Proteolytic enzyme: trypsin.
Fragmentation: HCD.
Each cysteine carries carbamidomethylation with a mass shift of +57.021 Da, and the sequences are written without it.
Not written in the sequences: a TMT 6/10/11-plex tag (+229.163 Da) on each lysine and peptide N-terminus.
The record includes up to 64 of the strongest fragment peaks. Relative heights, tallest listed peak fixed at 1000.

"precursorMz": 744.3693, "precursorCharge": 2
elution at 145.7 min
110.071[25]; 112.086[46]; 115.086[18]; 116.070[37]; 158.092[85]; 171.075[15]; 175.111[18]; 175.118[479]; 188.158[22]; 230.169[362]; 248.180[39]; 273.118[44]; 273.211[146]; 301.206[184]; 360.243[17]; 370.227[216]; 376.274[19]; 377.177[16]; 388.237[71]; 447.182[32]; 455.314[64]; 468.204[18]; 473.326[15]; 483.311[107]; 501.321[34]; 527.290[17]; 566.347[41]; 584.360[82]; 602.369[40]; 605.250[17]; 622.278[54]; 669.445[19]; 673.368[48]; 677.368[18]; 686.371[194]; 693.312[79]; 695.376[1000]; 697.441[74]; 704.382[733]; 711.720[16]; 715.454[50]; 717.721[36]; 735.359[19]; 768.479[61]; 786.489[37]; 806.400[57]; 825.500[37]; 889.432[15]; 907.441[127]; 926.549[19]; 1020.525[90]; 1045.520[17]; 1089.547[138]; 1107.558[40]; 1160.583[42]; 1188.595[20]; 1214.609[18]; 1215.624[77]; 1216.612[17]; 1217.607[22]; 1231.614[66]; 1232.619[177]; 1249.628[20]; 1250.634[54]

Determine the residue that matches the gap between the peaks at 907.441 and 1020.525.
The observed gap, 113.084, agrees with the residue mass of leucine or isoleucine (L/I), 113.084.

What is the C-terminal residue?
Residue: arginine (R).

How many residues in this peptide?
12 residues in total.

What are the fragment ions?
y1 175.118; y3 377.177; y6 622.278; y7 693.312; y8 806.400; y9 907.441; y10 1020.525; b1 301.206; b2 468.204; y1-NH3 158.092; y2-NH3 273.118; y4-NH3 447.182; y6-NH3 605.250; y9-H2O 889.432; y11-H3PO4 1089.547; b2-H3PO4 370.227; b3-H3PO4 483.311; b4-H3PO4 584.360; b5-H3PO4 697.441; b6-H3PO4 768.479; b7-H3PO4 825.500; b8-H3PO4 926.549; b11-H3PO4 1215.624; a1 273.211; precursor-H3PO4++ 695.376; precursor-H2O++ 735.359; imm. R-NH3 112.086; cleaved tag 230.169

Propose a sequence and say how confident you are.
AS[+79.9663]ITLAGTSSDR
Reliability: 98%
Next best: none found

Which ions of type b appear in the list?
b1 and b2.

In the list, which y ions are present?
y1, y3, y6, y7, y8, y9 and y10.

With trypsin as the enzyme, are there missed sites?
The peptide contains none.

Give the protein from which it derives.
Flagellar associated protein (FAP141, A0ABF7PHH0), residues 54 to 65 (not unique: other genes encoding it, 1).